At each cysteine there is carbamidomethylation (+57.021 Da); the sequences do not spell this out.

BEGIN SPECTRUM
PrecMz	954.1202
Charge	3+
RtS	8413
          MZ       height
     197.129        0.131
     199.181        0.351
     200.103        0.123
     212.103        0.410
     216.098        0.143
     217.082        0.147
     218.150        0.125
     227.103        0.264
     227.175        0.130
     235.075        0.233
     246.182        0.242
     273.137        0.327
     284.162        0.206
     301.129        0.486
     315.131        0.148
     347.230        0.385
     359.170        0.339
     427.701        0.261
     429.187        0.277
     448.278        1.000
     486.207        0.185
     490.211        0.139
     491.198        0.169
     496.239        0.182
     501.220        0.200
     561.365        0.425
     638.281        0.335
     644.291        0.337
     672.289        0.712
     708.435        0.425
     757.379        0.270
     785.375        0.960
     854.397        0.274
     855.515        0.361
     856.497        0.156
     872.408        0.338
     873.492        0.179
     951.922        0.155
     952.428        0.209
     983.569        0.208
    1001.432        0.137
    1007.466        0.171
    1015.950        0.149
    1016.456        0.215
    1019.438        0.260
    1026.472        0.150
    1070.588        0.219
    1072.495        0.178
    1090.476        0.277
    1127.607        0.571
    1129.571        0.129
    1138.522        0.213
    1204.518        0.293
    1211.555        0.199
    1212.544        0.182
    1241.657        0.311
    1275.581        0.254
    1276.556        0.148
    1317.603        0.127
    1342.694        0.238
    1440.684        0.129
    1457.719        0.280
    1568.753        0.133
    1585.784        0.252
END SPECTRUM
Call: HYGAGWLSM[Oxidation]ANAGADTNGSQFFITTVK
Confidence: confident, 99%
Other contenders: -
PTMs: oxidation on M9 | Formula: C127H186N34O40S | Monoisotopic mass: 2859.3286 Da | Matched intensity: 68% | Cleavages seen: 21 of 26 | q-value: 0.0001 | Species: Caenorhabditis elegans | Stretches of unproven order: H1-Y2, G3-A4, G13-A14, Q20-F21, V26-K27
Interpreted peaks: {"y_4": 448.278, "b_7": 785.375, "b_6": 672.289, "y_10": 1127.607, "b_2": 301.129, "y_5": 561.365, "y_6": 708.435, "y_3": 347.230, "b_8": 872.408, "a_6": 644.291, "b_12²⁺": 638.281, "a_2": 273.137, "y_11": 1241.657, "b_11": 1204.518, "y_13": 1457.719, "b_4": 429.187, "b_10": 1090.476, "b_8-H2O": 854.397, "a_7": 757.379, "b_8-H2O²⁺": 427.701, "b_9": 1019.438, "y_15": 1585.784, "y_2": 246.182, "y_12": 1342.694, "internal-SM[Oxidation]": 235.075, "y_9": 1070.588, "y_8": 983.569, "b_9-H2O²⁺": 501.220, "b_12-CH4SO": 1211.555, "b_5": 486.207, "internal-AGAD": 315.131, "internal-DT": 217.082, "internal-TN": 216.098, "b_9-H2O": 1001.432, "y_15-NH3": 1568.753, "y_13-NH3": 1440.684, "internal-AGA": 200.103}

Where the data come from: Organisms in this study: Caenorhabditis elegans and Homo sapiens. Proteins were cut into peptides with trypsin. Mass spectrometer: Q Exactive HF. Fragmentation method: HCD.